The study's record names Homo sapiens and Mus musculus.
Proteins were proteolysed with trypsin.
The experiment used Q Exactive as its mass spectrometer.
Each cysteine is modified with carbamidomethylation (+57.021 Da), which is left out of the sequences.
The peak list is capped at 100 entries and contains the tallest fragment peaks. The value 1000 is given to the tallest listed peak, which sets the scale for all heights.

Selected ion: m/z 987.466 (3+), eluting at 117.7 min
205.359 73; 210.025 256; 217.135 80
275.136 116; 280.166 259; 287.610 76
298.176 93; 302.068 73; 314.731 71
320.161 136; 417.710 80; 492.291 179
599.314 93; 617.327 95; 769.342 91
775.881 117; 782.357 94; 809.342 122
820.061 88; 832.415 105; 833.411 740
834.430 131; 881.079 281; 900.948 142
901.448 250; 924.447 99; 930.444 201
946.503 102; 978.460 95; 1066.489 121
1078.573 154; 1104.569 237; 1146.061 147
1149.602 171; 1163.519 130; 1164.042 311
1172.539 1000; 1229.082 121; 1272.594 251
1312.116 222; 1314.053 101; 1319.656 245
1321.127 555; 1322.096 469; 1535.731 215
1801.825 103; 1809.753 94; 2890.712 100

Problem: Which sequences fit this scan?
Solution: TAFPSLPDTDDHKTDNTGTLPEDVAFR
Est. probability: 0.99

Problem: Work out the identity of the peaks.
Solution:
280.166	int(PSL-H2O)
298.176	int(PSL)
320.161	b3
492.291	y4
599.314	b6-H2O
617.327	b6
832.415	y15++
833.411	y7
881.079	y24+++
900.948	y16++
901.448	y16++ M+1
930.444	b9
946.503	y8
1066.489	y19++
1104.569	y10
1163.519	y21-H2O++
1172.539	y21++
1229.082	y22++
1272.594	y23++
1312.116	y24-H2O++
1319.656	y12
1321.127	y24++
1535.731	y14